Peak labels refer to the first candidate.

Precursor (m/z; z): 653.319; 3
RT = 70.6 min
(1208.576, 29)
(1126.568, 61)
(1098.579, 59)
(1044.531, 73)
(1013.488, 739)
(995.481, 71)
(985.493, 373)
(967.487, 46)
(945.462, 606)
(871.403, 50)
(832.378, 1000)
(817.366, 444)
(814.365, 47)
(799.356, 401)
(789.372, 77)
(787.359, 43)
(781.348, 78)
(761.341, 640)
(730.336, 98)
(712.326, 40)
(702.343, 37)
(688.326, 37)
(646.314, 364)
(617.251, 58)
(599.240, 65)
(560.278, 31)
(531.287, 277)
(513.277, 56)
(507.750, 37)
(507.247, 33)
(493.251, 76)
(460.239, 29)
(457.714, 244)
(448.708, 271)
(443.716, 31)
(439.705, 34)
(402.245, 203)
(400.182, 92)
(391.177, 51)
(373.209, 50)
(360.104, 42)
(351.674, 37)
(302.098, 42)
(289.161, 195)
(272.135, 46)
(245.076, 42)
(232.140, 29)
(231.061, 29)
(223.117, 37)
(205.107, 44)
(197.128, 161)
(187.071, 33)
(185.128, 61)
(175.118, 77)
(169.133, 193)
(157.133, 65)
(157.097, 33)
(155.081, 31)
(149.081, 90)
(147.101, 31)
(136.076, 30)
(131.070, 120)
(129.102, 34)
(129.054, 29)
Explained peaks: 175.118 (y1) | 232.140 (y2) | 289.161 (y3) | 402.245 (y4) | 531.287 (y5) | 646.314 (y6) | 761.341 (y7) | 832.378 (y8) | 945.462 (y9) | 1044.531 (y10) | 617.251 (b5) | 730.336 (b6) | 817.366 (b7) | 457.714 (b8(2+)) | 1013.488 (b9) | 507.247 (b9(2+)) | 1126.568 (b10) | 272.135 (y3-NH3) | 513.277 (y5-H2O) | 814.365 (y8-H2O) | 599.240 (b5-H2O) | 712.326 (b6-H2O) | 799.356 (b7-H2O) | 400.182 (b7-H2O(2+)) | 448.708 (b8-H2O(2+)) | 995.481 (b9-H2O) | 702.343 (a6) | 789.372 (a7) | 985.493 (a9) | 1098.579 (a10) | 157.133 (internal IA-CO) | 169.133 (internal PV-CO) | 185.128 (internal IA) | 187.071 (internal AD) | 197.128 (internal PV) | 231.061 (internal DD) | 245.076 (internal DE) | 302.098 (internal ADD) | 360.104 (internal DDE) | 507.750 (b9(2+) 13C)
Peptide candidates:
1) ESDRELSPVIADDELGGR - near certain, 99%
Modifications: none
Molecular formula: C80H132N24O33
Monoisotopic mass: 1956.9389 Da
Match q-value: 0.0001
Observed mass: 1956.935 Da

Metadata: Source organism: Marchantia polymorpha. Protease for the digest: trypsin. The peptide ions were fragmented by HCD; the mass spectrometer was Orbitrap Exploris 480.